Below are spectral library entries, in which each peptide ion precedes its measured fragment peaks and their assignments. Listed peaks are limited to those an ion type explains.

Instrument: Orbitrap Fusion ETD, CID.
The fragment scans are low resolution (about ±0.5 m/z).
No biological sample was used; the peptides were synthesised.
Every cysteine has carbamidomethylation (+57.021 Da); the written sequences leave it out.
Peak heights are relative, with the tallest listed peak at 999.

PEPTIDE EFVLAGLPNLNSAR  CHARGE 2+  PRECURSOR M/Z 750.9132
376.2	69	b_3+
532.3	59	a_5+
542.3	87	b_5-H2O+ or y_5-H2O+
560.4	158	y_5+ or b_5+
599.3	124	b_6-H2O+
617.4	123	b_6+
686.4	134	y_13++
712.5	127	b_7-H2O+
730.4	558	b_7+
731.5	119	b_7+ M+1
741.6	480	precursor-H2O++
771.4	999	y_7+
772.4	185	y_7+ M+1
884.5	111	y_8+
941.5	505	y_9+
942.6	114	y_9+ M+1
1012.5	245	y_10+
1013.5	68	y_10+ M+1
1125.6	126	y_11+
P(correct): 0.99

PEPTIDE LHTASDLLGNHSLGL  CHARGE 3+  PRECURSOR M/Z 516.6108
189.1	147	y_2+
349.2	57	y_7++
369.8	56	b_7++
405.7	67	y_8++
426.4	340	b_8++
454.8	73	b_9++
510.2	30	b_5+
580.4	49	b_11++
623.9	45	b_12++
671.4	146	b_13-H2O++
680.3	999	b_13++
697.4	329	y_7+
698.4	46	y_7+ M+1
708.9	537	b_14++
738.4	140	b_7+
739.4	28	b_7+ M+1
851.5	23	b_8+
P(correct): 0.99

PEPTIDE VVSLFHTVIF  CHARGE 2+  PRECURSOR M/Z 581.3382
166.1	64	y_1+
171.1	27	a_2+
199.1	77	b_2+
279.1	349	y_2+
381.2	28	b_4-H2O+
442.3	98	b_8++
482.3	31	y_8++
498.9	471	b_9++
546.2	22	b_5+
572.4	274	precursor-H2O++
616.3	23	y_5+
683.4	30	b_6+
684.2	11	b_6+ M+1
763.5	83	y_6+
764.4	21	y_6+ M+1
784.4	27	b_7+
865.5	69	b_8-H2O+
866.5	18	b_8-H2O+ M+1
876.5	31	y_7+
877.5	11	y_7+ M+1
883.5	821	b_8+
884.5	181	b_8+ M+1
963.5	407	y_8+
964.5	104	y_8+ M+1
996.6	999	b_9+
997.6	260	b_9+ M+1
P(correct): 0.99

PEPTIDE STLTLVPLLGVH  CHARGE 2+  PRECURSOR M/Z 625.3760
284.2	97	b_3-H2O+
312.2	43	y_3+
385.3	41	b_4-H2O+
403.3	76	b_4+
425.3	26	y_4+
488.4	29	a_5+
498.3	268	b_5-H2O+
499.4	32	b_5-H2O+ M+1
516.3	205	b_5+
517.3	36	b_5+ M+1
531.6	137	y_10++
587.4	38	a_6+
597.4	353	b_6-H2O+
598.5	79	b_6-H2O+ M+1
615.5	374	b_6+
616.5	414	precursor-H2O++
635.4	999	y_6+
636.4	180	y_6+ M+1
734.5	704	y_7+
735.5	145	y_7+ M+1
847.5	201	y_8+
848.5	49	y_8+ M+1
938.6	51	b_9+
939.6	15	b_9+ M+1
948.6	167	y_9+
949.6	45	y_9+ M+1
1061.6	25	y_10+
P(correct): 0.90

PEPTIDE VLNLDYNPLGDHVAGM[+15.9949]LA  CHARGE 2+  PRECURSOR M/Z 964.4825
537.4	58	b_5-H2O+
555.3	100	b_5+
700.4	63	b_6-H2O+
701.4	90	b_6-NH3+
714.5	82	y_7+
718.4	148	b_6+
719.4	77	b_6+ M+1
801.6	97	y_15++
815.4	257	b_7-NH3+
816.4	77	b_7-NH3+ M+1
829.3	110	y_8+
832.4	295	b_7+
833.4	185	b_7+ M+1
858.5	378	y_16++
863.5	528	b_16++
886.4	417	y_9+
887.5	118	y_9+ M+1
920.1	581	b_17++
955.3	346	precursor-H2O++
1025.5	155	b_9-NH3+
1042.6	147	b_9+
1096.5	999	y_11+
1097.5	185	y_11+ M+1
1099.6	102	b_10+
1210.6	484	y_12+
1211.6	111	y_12+ M+1
1214.6	69	b_11+
1373.6	311	y_13+
1374.7	65	y_13+ M+1
1450.7	121	b_13+
1451.7	73	b_13+ M+1
1488.7	239	y_14+
1489.7	85	y_14+ M+1
1521.8	314	b_14+
1522.8	62	b_14+ M+1
P(correct): 0.99

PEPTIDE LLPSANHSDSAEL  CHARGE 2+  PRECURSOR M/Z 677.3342
454.4	29	a_5+
547.4	23	b_11++
555.3	117	y_11-H2O++
564.3	999	y_11++
611.9	279	b_12++ or y_12-H2O++
621.2	20	y_6+
668.1	127	precursor-H2O++
907.5	21	a_9+
1093.5	63	b_11+
1094.6	14	b_11+ M+1
1127.5	137	y_11+
1128.6	22	y_11+ M+1
P(correct): 0.99